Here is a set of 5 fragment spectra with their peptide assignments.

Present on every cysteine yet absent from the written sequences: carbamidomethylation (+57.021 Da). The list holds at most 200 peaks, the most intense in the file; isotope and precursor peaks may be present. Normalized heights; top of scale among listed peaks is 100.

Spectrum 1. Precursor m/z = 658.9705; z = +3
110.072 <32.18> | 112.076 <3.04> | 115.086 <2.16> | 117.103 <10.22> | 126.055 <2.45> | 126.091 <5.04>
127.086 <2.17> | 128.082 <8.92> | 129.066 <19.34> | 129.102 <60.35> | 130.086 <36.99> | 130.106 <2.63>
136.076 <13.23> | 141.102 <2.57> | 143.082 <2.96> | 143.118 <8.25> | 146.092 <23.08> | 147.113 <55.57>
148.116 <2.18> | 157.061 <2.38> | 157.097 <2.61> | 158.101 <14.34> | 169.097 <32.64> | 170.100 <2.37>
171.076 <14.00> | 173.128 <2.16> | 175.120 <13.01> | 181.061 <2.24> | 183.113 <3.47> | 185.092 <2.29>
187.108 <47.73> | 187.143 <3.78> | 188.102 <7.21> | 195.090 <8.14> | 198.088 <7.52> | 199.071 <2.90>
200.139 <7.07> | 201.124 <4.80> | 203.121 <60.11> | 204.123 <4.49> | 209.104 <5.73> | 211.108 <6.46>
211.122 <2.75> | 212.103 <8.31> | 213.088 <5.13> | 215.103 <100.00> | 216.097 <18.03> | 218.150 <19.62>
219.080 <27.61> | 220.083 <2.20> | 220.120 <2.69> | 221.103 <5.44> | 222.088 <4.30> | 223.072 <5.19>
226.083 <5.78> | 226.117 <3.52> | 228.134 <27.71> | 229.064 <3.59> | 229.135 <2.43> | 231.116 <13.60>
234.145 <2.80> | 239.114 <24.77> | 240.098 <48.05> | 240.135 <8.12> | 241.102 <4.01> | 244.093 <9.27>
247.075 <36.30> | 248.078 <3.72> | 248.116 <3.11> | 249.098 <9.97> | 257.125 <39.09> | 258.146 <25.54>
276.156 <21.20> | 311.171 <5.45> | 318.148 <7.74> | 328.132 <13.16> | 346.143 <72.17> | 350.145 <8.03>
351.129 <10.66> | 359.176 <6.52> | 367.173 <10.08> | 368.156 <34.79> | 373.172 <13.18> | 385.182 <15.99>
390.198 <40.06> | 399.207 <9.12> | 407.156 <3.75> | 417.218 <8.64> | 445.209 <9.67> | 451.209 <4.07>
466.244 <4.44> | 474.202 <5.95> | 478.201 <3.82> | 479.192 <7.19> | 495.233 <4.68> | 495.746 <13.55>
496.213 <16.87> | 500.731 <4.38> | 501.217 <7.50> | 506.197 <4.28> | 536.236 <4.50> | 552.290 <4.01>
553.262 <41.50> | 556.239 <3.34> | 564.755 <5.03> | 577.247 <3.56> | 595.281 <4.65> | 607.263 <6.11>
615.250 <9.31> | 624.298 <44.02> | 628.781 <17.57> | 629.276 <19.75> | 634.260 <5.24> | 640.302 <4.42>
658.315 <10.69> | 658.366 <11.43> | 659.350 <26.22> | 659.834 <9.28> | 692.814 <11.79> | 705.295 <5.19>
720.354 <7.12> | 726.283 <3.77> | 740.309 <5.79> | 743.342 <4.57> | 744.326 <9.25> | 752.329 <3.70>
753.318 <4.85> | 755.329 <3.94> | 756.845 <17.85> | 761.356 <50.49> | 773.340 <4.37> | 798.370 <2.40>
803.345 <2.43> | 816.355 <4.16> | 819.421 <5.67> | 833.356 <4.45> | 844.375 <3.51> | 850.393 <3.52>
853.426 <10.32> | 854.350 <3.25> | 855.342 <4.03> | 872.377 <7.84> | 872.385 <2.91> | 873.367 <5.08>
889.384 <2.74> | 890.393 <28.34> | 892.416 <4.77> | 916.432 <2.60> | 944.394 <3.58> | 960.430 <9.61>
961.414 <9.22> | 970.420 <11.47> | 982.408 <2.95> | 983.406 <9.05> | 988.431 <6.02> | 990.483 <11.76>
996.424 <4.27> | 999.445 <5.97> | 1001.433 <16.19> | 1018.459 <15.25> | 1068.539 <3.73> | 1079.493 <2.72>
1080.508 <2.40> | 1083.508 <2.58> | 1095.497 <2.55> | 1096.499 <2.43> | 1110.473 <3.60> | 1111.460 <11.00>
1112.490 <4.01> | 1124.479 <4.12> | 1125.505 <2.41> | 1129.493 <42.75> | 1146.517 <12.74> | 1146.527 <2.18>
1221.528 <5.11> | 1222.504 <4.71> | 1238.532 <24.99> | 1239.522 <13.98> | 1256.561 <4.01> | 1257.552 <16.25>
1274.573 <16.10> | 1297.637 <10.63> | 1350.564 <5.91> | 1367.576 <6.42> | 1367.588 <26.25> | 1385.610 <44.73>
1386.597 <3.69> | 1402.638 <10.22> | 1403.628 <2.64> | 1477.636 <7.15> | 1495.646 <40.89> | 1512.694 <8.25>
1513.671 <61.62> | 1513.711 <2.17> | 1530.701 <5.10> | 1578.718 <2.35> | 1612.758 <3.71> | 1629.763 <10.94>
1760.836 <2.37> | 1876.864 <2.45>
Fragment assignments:
110.07,H immonium
129.10,y1-18
130.09,y1-17
130.11,y1-18 isotope
136.08,Y immonium
147.11,y1
148.12,y1 isotope
187.11,a2
200.14,internal VQ-28
203.12,internal MV-28
204.12,internal MV-28 isotope
209.10,internal HA
215.10,b2
216.10,internal NE-28
219.08,internal DM-28
220.08,internal DM-28 isotope
226.08,internal NE-18
228.13,internal VQ
229.14,internal VQ isotope
231.12,internal MV
244.09,internal NE
247.08,internal DM
248.08,internal DM isotope
257.13,internal QQ
258.15,y2-18
276.16,y2
318.15,a3
328.13,b3-18
346.14,b3
359.18,internal MVQ
373.17,y3-17
385.18,internal QQQ
390.20,y3
407.16,internal YNE
417.22,a4
445.21,b4
474.20,internal DMVQ
500.73,y8-18^2+
501.22,y8-17^2+
536.24,y4-17
553.26,y4
556.24,b5-17
564.76,y9-18^2+
624.30,y5
628.78,y10-18^2+
629.28,y10-17^2+
692.81,y11-18^2+
743.34,y6-18
744.33,y6-17
756.85,y12-18^2+
761.36,y6
872.39,y7-18
873.37,y7-17
890.39,y7
1001.43,y8-17
1018.46,y8
1129.49,y9-17
1146.52,y9
1256.56,y10-18
1257.55,y10-17
1274.57,y10
1385.61,y11-17
1402.64,y11
1512.69,y12-18
1513.67,y12-17
1530.70,y12
1629.76,y13
First choice: VDMVQQQQQEHAYNEK
Chance of being right: 99%
Modifications: none
Matched intensity: 58%
Backbone bonds with an ion: 14 of 15

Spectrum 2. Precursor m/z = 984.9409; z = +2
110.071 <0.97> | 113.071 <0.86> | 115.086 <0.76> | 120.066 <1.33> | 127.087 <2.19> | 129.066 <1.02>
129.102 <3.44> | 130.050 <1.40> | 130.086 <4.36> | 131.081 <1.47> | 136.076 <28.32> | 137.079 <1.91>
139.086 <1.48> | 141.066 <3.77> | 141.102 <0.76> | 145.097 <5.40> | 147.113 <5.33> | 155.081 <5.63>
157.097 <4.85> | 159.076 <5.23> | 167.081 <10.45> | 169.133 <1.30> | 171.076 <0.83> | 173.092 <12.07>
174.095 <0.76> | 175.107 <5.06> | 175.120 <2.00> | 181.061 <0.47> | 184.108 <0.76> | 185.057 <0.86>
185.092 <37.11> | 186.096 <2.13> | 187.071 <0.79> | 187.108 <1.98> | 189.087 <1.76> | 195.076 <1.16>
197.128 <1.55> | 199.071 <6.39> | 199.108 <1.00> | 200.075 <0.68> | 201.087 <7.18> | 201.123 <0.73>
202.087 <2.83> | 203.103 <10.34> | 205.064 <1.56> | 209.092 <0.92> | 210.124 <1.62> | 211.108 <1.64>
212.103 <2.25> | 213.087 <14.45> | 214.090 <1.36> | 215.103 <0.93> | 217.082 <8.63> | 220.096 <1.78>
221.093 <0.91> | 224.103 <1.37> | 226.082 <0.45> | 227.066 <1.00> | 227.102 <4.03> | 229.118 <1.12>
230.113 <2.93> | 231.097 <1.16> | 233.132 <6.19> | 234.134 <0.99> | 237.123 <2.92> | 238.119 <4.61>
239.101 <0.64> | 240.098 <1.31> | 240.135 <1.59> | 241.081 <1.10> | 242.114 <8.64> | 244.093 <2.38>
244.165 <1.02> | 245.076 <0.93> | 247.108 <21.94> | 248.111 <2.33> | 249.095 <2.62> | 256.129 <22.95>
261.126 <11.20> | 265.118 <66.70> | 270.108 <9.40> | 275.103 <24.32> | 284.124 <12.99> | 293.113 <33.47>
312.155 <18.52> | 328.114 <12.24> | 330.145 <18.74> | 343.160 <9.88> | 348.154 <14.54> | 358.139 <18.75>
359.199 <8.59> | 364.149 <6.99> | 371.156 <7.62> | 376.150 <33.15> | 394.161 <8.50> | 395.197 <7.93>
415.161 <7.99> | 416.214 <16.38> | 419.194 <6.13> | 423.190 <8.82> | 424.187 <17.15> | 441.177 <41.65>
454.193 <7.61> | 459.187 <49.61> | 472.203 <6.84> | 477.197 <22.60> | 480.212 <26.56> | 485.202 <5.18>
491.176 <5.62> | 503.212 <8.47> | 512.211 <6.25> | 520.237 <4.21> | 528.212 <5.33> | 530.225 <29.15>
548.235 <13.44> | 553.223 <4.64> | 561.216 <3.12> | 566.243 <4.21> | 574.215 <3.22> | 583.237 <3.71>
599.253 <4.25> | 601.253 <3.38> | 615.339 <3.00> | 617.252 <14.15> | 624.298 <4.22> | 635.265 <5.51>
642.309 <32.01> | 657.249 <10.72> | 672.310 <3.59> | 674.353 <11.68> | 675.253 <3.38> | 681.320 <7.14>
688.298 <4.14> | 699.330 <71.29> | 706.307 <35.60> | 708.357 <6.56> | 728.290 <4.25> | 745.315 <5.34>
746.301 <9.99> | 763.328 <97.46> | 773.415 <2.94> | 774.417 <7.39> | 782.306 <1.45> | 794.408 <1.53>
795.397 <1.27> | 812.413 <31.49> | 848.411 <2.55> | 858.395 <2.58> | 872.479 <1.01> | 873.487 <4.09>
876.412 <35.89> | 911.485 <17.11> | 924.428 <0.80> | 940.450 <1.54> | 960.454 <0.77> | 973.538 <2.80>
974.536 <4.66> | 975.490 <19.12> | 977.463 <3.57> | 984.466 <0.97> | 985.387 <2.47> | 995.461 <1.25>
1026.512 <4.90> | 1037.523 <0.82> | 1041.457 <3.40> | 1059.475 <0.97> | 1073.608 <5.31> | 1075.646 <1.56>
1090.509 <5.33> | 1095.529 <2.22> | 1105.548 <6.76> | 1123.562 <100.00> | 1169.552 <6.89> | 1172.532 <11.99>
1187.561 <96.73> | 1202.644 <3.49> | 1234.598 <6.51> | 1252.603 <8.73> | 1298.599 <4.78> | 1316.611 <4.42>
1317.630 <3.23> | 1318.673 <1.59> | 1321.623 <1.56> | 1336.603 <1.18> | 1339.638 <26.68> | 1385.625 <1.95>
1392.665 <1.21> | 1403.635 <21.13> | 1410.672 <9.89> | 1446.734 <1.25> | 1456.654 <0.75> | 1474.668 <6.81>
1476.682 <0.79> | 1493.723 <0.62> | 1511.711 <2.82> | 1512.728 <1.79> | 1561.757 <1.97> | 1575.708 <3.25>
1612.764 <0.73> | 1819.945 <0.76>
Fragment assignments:
129.10,y1-18
130.09,y1-17
136.08,Y immonium
137.08,Y immonium isotope
147.11,y1
265.12,a2
275.10,b2-18
284.12,internal GPE
293.11,b2
312.16,internal PDV
376.15,b3-18
394.16,b3
416.21,y4-64
423.19,y3
477.20,b4-18
480.21,y4
548.24,b5-18
566.24,b5
635.27,b6-18
642.31,y6-64
688.30,y6-18
699.33,y7-64
706.31,y6
745.32,y7-18
746.30,y7-17
763.33,y7
812.41,y8-64
858.40,y8-18
876.41,y8
911.49,y9-64
975.49,y9
1026.51,y10-64
1090.51,y10
1123.56,y11-64
1169.55,y11-18
1187.56,y11
1252.60,y12-64
1298.60,y12-18
1316.61,y12
1339.64,y13-64
1385.63,y13-18
1403.64,y13
1410.67,y14-64
1456.65,y14-18
1474.67,y14
1575.71,y15
1612.76,y16-64
First choice: EYTTASEPDVLGPEGM(ox)EK
Chance of being right: 99%
Modifications: oxidation on M16
Matched intensity: 56%
Backbone bonds with an ion: 14 of 17

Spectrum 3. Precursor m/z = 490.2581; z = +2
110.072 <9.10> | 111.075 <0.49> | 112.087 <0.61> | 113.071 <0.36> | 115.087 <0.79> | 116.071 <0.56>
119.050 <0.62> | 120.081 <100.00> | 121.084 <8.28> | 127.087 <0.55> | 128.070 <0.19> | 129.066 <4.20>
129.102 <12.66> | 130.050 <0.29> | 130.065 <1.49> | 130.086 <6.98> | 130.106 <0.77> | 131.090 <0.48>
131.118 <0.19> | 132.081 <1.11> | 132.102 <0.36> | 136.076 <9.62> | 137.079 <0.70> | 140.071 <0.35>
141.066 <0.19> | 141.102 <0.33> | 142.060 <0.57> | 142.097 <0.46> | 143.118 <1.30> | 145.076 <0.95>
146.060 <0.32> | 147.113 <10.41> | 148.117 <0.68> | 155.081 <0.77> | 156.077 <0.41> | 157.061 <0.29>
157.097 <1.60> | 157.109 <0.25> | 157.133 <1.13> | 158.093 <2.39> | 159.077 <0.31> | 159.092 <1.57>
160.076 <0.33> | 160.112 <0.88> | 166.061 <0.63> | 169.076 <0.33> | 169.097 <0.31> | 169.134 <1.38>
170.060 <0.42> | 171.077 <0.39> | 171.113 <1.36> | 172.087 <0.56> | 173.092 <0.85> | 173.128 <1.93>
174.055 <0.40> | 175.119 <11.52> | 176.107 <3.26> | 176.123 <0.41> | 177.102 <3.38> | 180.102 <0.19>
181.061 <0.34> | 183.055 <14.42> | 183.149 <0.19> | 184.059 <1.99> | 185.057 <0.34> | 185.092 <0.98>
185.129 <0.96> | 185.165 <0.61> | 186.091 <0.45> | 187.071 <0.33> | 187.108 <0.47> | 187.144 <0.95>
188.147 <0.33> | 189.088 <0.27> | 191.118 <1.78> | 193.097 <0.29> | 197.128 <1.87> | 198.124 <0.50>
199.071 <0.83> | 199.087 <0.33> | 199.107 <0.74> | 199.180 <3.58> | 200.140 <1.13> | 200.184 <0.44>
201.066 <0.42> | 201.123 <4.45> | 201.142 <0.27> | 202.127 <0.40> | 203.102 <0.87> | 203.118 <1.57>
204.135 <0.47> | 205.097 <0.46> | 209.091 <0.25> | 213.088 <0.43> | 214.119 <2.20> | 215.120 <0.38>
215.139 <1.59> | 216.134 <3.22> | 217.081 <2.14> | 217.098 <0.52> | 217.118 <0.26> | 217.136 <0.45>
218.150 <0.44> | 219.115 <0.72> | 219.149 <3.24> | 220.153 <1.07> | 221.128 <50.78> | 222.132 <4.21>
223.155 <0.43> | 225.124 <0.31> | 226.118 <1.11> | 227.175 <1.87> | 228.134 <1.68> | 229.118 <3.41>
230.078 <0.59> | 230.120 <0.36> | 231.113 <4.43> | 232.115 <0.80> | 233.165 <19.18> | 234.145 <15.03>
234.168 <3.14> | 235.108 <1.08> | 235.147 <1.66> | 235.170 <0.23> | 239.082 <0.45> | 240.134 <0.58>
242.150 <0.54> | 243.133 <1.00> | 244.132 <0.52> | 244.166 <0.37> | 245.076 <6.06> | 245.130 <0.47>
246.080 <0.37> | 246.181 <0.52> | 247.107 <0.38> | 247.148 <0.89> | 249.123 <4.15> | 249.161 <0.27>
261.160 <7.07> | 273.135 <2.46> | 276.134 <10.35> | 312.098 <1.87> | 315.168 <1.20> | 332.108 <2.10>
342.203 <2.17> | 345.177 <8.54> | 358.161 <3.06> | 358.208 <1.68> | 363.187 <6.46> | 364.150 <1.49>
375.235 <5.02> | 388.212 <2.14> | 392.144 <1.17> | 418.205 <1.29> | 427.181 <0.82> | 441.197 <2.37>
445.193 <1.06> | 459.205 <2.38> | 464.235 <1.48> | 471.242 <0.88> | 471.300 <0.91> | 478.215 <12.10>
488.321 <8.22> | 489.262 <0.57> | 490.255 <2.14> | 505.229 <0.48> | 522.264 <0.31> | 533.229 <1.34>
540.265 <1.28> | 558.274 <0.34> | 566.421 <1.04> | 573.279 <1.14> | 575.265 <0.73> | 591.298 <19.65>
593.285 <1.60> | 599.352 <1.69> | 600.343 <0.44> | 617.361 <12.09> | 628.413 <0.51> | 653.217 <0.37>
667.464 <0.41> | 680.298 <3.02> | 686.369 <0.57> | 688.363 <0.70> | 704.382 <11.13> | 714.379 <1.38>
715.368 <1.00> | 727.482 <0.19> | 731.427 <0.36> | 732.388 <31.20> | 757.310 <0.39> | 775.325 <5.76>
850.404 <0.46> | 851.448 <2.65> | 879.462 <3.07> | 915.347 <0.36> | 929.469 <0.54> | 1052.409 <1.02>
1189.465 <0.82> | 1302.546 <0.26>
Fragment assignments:
120.08,F immonium
121.08,F immonium isotope
129.07,b2
129.10,y1-18
130.09,y1-17
131.09,y1-17 isotope
147.11,y1
148.12,y1 isotope
189.09,internal ES-28
199.07,internal ES-18
199.18,internal LI-28
200.18,internal LI-28 isotope
201.12,internal ID-28
202.13,internal ID-28 isotope
216.13,y2-18
217.08,internal ES
217.12,y2-17
227.18,internal LI
229.12,internal ID
230.12,internal ID isotope
233.17,internal FL-28
234.15,y2
234.17,internal FL-28 isotope
235.15,y2 isotope
235.17,internal FL-28 2nd isotope
245.08,internal DE
246.08,internal DE isotope
261.16,internal FL
276.13,b3
332.11,internal DES
342.20,internal LID
345.18,y3-18
358.16,internal IDE
363.19,y3
445.19,internal IDES
471.24,internal LIDE
478.22,y4
490.26,parent^2+
591.30,y5
686.37,y6-18
704.38,y6
851.45,y7
First choice: GAFLIDESK
Chance of being right: 99%
Modifications: none
Matched intensity: 50%
Backbone bonds with an ion: 7 of 8

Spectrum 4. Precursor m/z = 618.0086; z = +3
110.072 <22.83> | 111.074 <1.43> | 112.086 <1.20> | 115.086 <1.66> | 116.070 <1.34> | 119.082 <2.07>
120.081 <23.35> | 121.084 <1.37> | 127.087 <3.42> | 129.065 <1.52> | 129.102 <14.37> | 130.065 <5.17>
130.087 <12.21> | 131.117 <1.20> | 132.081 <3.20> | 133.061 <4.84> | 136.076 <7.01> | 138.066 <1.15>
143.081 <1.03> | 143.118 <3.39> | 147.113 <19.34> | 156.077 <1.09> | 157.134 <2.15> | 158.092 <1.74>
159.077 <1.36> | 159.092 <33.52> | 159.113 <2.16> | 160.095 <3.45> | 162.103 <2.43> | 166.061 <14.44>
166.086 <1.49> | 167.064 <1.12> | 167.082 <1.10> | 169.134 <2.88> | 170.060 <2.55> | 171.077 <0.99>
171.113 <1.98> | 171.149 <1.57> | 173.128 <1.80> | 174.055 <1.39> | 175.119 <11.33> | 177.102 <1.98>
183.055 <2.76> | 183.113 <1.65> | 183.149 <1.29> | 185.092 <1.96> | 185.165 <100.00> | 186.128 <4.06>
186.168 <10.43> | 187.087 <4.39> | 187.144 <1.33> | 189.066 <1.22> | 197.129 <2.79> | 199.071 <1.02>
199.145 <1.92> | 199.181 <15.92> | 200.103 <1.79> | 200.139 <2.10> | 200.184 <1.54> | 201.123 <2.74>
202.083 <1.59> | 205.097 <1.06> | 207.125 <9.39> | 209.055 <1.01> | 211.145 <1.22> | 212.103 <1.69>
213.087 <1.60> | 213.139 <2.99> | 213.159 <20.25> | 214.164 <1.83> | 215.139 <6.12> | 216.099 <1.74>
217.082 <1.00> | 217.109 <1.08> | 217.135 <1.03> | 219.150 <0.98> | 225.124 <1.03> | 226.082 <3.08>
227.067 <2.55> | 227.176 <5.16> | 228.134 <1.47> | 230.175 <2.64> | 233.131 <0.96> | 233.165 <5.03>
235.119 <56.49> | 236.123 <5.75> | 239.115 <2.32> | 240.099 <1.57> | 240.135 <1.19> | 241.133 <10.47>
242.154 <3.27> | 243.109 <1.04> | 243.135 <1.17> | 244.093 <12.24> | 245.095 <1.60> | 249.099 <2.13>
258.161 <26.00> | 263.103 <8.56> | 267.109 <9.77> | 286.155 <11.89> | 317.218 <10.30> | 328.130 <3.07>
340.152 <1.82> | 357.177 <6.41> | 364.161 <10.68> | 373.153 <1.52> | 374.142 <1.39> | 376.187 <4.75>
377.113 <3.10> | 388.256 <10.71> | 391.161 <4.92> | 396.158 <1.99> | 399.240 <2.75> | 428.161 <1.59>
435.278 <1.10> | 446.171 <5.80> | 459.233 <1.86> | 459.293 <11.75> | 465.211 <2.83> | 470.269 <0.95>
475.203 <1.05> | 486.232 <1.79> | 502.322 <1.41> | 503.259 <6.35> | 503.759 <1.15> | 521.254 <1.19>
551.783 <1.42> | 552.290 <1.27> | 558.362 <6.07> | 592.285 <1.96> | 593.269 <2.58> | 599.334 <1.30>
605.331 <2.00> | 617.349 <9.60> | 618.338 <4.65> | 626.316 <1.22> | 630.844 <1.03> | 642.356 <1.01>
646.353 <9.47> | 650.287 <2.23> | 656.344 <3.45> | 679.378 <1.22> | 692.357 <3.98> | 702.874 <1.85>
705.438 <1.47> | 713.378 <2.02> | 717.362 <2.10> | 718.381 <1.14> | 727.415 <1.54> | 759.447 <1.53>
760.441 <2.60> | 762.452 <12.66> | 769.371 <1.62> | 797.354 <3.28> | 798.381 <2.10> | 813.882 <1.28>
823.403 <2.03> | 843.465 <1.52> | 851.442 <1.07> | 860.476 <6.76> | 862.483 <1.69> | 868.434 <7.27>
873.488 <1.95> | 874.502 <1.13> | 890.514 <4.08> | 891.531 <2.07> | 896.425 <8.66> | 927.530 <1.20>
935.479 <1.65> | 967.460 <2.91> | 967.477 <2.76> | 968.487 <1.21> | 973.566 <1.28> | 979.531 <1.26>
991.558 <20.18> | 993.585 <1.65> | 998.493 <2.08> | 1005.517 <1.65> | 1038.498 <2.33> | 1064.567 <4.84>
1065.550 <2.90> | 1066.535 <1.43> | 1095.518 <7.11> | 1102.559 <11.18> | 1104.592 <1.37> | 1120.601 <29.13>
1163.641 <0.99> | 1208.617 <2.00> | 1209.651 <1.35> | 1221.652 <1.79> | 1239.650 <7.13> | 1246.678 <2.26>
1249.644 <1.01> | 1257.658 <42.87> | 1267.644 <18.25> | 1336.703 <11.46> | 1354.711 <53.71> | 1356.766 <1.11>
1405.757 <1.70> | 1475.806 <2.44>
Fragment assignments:
110.07,H immonium
111.07,H immonium isotope
115.09,internal AA-28
120.08,F immonium
121.08,F immonium isotope
129.07,internal AG
129.10,y1-18
130.09,y1-17
143.08,internal AA
143.12,internal VA-28
147.11,y1
159.09,W immonium
159.11,y3^2+
160.10,W immonium isotope
169.13,internal VP-28
171.11,internal VA
177.10,internal GF-28
185.17,a2
186.17,a2 isotope
197.13,internal VP
200.10,internal AAG
205.10,internal GF
207.13,internal PH-28
213.16,b2
214.16,b2 isotope
235.12,internal PH
236.12,internal PH isotope
239.12,internal HE-28
249.10,internal HE-18
258.16,internal VW-28
267.11,internal HE
286.16,internal VW
317.22,y3
364.16,internal PHE
388.26,y4
399.24,b3
459.29,y5
465.21,internal PHET
558.36,y6
593.27,internal PHETQ
650.29,internal PHETQG
762.45,y8
873.49,y9-17
890.51,y9
991.56,y10
1120.60,y11
1239.65,y12-18
1257.66,y12
1336.70,y13-18
1354.71,y13
First choice: LVWVPHETQGFVAAGIK
Chance of being right: 99%
Modifications: none
Matched intensity: 60%
Backbone bonds with an ion: 13 of 16

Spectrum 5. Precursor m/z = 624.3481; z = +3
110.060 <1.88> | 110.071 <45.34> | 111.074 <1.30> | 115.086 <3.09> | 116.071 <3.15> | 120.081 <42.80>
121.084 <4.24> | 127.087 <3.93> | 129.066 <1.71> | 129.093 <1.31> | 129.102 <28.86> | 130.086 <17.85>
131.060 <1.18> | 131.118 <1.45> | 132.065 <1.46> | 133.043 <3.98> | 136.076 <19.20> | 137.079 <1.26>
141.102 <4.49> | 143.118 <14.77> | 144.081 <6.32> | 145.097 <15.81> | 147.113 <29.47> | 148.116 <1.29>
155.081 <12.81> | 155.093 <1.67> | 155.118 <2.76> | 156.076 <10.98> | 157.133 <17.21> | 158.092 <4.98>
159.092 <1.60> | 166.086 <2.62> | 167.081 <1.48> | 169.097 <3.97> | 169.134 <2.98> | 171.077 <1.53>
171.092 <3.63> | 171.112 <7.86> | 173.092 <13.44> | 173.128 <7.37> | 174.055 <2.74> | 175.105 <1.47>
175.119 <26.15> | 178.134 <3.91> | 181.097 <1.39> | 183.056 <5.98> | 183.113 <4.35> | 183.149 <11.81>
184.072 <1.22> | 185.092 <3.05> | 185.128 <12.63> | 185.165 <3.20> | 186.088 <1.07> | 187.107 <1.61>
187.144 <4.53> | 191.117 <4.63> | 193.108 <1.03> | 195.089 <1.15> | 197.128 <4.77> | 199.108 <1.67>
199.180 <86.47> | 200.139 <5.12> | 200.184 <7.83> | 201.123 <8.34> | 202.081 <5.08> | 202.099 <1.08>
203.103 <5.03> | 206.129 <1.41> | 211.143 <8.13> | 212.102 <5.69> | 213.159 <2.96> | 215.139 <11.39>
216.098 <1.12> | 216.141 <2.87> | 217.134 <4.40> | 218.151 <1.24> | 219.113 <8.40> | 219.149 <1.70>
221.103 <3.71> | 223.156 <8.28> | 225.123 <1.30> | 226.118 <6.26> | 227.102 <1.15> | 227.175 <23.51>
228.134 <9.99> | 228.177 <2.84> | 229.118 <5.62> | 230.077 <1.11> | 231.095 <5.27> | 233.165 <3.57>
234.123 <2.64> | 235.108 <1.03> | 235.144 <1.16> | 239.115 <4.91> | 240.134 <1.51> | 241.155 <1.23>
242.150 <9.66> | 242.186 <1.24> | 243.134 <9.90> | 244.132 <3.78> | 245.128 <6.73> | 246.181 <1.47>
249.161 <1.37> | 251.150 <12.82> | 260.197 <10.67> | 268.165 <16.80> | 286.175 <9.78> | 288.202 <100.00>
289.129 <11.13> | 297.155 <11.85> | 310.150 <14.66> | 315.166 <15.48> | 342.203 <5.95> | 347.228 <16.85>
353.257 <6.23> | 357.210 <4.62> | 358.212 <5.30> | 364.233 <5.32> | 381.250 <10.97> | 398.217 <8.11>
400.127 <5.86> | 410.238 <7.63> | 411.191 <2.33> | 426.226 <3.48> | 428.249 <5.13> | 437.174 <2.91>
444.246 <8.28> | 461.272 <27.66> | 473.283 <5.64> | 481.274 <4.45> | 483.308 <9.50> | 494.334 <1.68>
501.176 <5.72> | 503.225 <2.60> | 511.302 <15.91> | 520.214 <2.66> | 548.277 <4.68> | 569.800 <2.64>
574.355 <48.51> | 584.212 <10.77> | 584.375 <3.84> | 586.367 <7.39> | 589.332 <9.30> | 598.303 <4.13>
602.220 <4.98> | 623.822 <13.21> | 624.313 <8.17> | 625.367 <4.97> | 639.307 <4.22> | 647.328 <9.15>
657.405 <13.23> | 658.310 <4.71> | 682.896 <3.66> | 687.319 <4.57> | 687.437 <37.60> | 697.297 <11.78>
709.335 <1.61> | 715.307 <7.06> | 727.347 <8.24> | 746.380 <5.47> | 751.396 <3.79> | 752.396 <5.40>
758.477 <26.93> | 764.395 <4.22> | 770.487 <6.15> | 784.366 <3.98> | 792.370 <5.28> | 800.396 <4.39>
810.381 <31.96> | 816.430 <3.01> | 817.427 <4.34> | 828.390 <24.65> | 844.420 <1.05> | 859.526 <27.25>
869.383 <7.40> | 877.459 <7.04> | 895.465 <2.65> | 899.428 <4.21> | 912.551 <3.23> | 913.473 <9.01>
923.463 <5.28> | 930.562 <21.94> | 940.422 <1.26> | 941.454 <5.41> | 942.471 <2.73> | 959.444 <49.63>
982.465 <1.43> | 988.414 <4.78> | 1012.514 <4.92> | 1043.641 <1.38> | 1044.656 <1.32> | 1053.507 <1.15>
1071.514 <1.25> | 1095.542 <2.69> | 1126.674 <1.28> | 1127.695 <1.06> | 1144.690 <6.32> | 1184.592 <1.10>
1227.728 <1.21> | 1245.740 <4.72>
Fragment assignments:
110.07,H immonium
111.07,H immonium isotope
129.10,y1-18
130.09,y1-17
147.11,y1
148.12,y1 isotope
199.18,a2
200.18,a2 isotope
227.18,b2
228.18,b2 isotope
242.19,y2-18
260.20,y2
268.17,internal TIA-18
286.18,internal TIA
297.16,internal LNS-18
315.17,internal LNS
342.20,b3
347.23,y3
357.21,internal IATA
400.13,internal DM(ox)H
428.25,internal ILNS
444.25,y4-17
461.27,y4
501.18,internal DM(ox)HT
548.28,b10-18^2+
574.36,y5
682.90,y13-18^2+
687.44,y6
709.34,b6-18
727.35,b6
758.48,y7
764.40,b7-64
800.40,a7
810.38,b7-18
828.39,b7
859.53,y8
912.55,y9-18
923.46,b8-18
930.56,y9
1012.51,b9
1043.64,y10
1095.54,b10-18
1126.67,y11-18
1144.69,y11
1184.59,b11
1227.73,y12-18
1245.74,y12
First choice: LIDM(ox)HTTIATAILNSIK
Chance of being right: 99%
Modifications: oxidation on M4
Matched intensity: 40%
Backbone bonds with an ion: 14 of 16

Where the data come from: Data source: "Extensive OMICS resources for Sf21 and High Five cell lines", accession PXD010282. Organisms in this study: Spodoptera frugiperda and Trichoplusia ni. Proteins were proteolysed with trypsin. Fragment peaks have been charge-reduced to 1+ wherever their charge could be determined.